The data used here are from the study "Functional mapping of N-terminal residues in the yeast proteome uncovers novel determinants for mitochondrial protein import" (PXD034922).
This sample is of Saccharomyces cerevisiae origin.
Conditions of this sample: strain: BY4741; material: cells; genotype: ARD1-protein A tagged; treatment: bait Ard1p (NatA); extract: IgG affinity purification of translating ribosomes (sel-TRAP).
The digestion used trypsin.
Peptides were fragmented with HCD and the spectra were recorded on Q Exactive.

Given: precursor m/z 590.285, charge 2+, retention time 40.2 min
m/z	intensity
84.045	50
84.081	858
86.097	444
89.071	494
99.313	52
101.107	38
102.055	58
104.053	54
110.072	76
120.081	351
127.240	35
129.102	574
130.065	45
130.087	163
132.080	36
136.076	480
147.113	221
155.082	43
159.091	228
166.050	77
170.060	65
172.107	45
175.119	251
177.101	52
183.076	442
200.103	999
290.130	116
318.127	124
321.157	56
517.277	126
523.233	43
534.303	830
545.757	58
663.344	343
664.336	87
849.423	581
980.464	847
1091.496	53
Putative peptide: AQMWEPVYR - 99%
Calculated monoisotopic mass: 1178.5543 Da
From protein: NAD-dependent malic enzyme, mitochondrial (MAE1, P36013)
Location: 645-653
Species: Saccharomyces cerevisiae
Precursor neutral mass: 1178.555 Da
Residues the ladder does not order: A1-Q2, P6-Y8
Peak annotations:
y(1): 175.119
y(4): 534.303
y(5): 663.344
y(6): 849.423
y(7): 980.464
b(2): 200.103
y(2)-NH3: 321.157
y(4)-NH3: 517.277
y(8)-NH3: 1091.496
y(8)-H2O++: 545.757
b(2)-NH3: 183.076
a(2): 172.107
int MW-CO: 290.130
int MW: 318.127
Imm-E-H2O: 84.045
Imm-E: 102.055
Imm-M: 104.053
Imm-Y: 136.076
Imm-W: 159.091